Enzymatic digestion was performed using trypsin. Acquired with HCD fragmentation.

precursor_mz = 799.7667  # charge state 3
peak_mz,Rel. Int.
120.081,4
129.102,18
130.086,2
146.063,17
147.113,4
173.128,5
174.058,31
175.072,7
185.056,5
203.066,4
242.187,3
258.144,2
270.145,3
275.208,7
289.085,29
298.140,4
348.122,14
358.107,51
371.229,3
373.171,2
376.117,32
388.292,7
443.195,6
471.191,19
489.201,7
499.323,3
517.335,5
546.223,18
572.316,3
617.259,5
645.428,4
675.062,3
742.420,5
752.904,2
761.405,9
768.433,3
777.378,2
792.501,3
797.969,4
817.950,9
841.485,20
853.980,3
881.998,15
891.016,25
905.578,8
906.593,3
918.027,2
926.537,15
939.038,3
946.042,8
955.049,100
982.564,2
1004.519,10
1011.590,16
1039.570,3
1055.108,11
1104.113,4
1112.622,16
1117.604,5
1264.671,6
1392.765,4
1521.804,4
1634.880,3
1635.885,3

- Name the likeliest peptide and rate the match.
  [+42.0106]-MDSLGAVSTRLGFDLFKELKK
Confidence in the match: high, 99%
Also possible: nothing close

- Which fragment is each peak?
  955.05 (y17++), 358.11 (b3-H2O), 376.12 (b3), 174.06 (b1), 289.09 (b2), 891.02 (y15++), 841.49 (y14++), 471.19 (b4-H2O), 546.22 (b5), 129.10 (y1-H2O), 146.06 (a1), 1011.59 (y18++), 1112.62 (y20++), 926.54 (y16++), 348.12 (a3), 1055.11 (y19++), 905.58 (y7), 946.04 (y17-H2O++), 275.21 (y2), 175.07 (internal DS-CO), 489.20 (b4), 388.29 (y3), 185.06 (internal DS-H2O), 617.26 (b6), 517.34 (y4), 797.97 (y13++), 147.11 (y1), 645.43 (y5), 1104.11 (y20-NH3++), 203.07 (internal DS), 120.08 (Imm-F), 371.23 (internal KEL), 499.32 (y4-H2O), 242.19 (internal LK), 792.50 (y6), 258.14 (internal KE), 918.03 (y16-NH3++), 373.17 (internal DSLG), 130.09 (y1-NH3)

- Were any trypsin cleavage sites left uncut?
  The count is 3, after R10, K17 and K20.

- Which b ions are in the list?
  b1, b2, b3, b4, b5 and b6.